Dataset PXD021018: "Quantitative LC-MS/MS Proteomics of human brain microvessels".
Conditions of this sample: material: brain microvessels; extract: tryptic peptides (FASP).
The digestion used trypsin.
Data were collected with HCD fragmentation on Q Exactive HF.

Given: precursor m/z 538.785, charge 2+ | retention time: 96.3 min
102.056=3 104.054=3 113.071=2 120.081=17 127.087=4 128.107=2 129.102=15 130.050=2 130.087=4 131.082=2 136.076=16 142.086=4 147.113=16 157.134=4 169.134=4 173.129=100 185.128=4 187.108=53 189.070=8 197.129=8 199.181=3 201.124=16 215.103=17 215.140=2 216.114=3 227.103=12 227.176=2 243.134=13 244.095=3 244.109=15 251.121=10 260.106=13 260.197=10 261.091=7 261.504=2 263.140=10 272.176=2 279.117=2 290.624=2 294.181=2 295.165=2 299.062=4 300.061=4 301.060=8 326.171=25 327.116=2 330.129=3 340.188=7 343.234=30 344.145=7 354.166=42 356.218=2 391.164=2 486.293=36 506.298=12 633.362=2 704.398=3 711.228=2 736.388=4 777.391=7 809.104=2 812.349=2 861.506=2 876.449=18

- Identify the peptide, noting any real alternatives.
  SLGDAFPELK
Confidence: confident, 99%

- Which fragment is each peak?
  {"a2+": 173.13, "y4+": 486.29, "y8+": 876.45, "immonium F": 120.08, "y1+": 147.11, "b2+": 201.12, "y1-H2O+": 129.10, "y2+": 260.20, "internal PEL": 340.19, "y1-NH3+": 130.09, "internal GDA": 244.10, "y6+": 704.40, "immonium E": 102.06, "y5+": 633.36, "internal GDAF": 391.16}

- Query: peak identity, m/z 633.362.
  m/z 633.362 = y5+; the last 5 residues (FPELK), charge 1+.

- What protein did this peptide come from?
  Alanine--tRNA ligase, cytoplasmic (AARS1, P49588), residues 356 to 365.